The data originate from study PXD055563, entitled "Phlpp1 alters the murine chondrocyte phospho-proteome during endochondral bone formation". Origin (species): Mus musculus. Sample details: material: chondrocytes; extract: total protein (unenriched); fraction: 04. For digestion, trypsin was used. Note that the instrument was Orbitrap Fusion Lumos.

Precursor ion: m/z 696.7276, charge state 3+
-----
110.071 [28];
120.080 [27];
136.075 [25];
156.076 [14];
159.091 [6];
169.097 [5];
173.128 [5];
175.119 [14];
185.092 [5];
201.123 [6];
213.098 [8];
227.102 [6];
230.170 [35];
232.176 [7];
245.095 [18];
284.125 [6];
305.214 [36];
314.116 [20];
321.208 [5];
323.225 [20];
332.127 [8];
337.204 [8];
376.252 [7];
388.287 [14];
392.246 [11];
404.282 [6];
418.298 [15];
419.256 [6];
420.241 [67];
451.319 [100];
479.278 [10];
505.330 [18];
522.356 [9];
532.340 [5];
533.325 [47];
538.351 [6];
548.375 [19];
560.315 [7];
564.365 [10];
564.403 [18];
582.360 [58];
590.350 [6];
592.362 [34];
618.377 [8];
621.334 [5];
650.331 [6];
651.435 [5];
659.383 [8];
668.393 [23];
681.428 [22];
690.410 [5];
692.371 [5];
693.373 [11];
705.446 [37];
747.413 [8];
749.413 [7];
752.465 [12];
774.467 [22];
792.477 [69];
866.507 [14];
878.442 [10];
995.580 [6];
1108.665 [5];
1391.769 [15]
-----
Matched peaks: {"451.319": "y(1)", "582.360": "y(2)", "681.428": "y(3)", "752.465": "y(4)", "866.507": "y(5)", "692.371": "y(10)++", "392.246": "b(1)", "479.278": "b(2)", "592.362": "b(3)", "705.446": "b(4)", "792.477": "b(5)", "774.467": "b(5)-H2O", "564.365": "a(3)", "314.116": "internal-SPM[Oxidation]-H2O", "332.127": "internal-SPM[Oxidation]", "305.214": "whole tag"}
First choice: [TMTpro]-SSLLSPM[Oxidation]SVNAVMK[TMTpro] - 80%; [TMTpro]-SSLLSP[Oxidation]MSVNAVMK[TMTpro] - 15%
Positional isomers that this scan does not fully resolve.
From protein: T-complex protein 1 subunit delta (Cct4, P80315)
Residues: 180-193
Species: Mus musculus
Neutral mass: 2087.161 Da